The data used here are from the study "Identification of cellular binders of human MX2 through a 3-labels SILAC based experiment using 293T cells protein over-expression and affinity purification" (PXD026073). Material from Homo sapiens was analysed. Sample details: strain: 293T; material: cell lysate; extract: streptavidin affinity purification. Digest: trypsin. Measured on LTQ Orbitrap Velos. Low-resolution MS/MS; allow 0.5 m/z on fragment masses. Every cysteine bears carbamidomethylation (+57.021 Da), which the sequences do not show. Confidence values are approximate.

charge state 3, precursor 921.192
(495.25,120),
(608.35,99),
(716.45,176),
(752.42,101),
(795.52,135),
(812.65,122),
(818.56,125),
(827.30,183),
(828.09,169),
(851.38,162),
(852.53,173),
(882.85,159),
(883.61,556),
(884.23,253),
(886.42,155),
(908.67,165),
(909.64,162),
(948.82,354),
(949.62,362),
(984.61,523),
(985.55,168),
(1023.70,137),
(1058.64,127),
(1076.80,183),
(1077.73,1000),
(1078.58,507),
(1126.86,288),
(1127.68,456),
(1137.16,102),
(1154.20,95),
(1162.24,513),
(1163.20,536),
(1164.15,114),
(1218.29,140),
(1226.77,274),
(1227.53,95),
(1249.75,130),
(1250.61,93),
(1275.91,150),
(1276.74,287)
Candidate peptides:
1) IPVQAVWAGWGHASENPK[Label:2H(4)]LPELLLK[Label:2H(4)] (99%)
Modifications: a SILAC label on K18 and a SILAC label on K25 | Share of listed intensity explained: 41% | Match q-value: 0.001 | From protein: Acetyl-CoA carboxylase 1 (ACACA, Q13085) | Protein positions: 200-224 | Protein's organism: Homo sapiens | Neutral mass: 2760.554 Da
Ion assignments: 1077.73 -> y19(2+); 883.61 -> y24(3+); 984.61 -> y18(2+); 948.82 -> y17(2+); 1226.77 -> y22(2+); 716.45 -> y6; 852.53 -> b16(2+); 851.38 -> y23(3+); 1023.70 -> b19(2+); 795.52 -> b15(2+); 1249.75 -> b23(2+); 1058.64 -> y9; 818.56 -> y15-H2O(2+) or y22(3+); 608.35 -> b6